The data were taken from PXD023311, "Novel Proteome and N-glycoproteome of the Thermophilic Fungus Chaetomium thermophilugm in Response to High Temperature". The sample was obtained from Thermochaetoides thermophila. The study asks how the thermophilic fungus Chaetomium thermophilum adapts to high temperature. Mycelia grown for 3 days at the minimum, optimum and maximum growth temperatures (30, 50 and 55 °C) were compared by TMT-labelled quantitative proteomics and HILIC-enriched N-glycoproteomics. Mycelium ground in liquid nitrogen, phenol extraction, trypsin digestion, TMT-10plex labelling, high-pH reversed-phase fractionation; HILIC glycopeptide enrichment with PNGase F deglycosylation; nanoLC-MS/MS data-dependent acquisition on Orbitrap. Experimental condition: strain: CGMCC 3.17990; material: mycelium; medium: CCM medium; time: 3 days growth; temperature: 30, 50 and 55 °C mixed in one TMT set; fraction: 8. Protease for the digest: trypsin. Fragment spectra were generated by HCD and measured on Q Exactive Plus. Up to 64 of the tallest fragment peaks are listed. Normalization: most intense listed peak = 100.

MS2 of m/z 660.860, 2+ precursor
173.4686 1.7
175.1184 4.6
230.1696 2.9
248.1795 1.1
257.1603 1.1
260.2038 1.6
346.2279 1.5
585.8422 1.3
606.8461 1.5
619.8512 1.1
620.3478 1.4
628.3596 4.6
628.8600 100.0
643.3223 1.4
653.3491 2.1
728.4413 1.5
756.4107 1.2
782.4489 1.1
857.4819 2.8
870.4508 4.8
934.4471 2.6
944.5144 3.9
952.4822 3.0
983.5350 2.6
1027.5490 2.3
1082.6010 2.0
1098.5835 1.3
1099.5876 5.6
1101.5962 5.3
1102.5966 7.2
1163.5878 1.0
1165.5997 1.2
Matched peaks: y(1) = 175.1184 | y(6) = 728.4413 | y(7) = 857.4819 | y(8) = 944.5144 | b(6) = 934.4471 | y(2)-NH3 = 257.1603 | b(4)-CH4SO = 643.3223 | b(5)-CH4SO = 756.4107 | b(6)-CH4SO = 870.4508 | b(7)-CH4SO = 983.5350 | b(8)-CH4SO = 1082.6010 | p-CH4SO 2+ = 628.8600 | intact tag = 230.1696
Peptide matches:
- [TMT6plex]-M[Oxidation]SENLNIVR: 0.90
Chemical formula: C52[13C]4H98N15[15N]O18S
Bonds covered: 5 of 8
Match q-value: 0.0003
Protein match: Aconitate hydratase, mitochondrial (CTHT_0048840, G0SB45)
Species: Chaetomium thermophilum
Measured neutral mass: 1319.705 Da
Order not fixed by the main ion series: N4-N6, I7-V8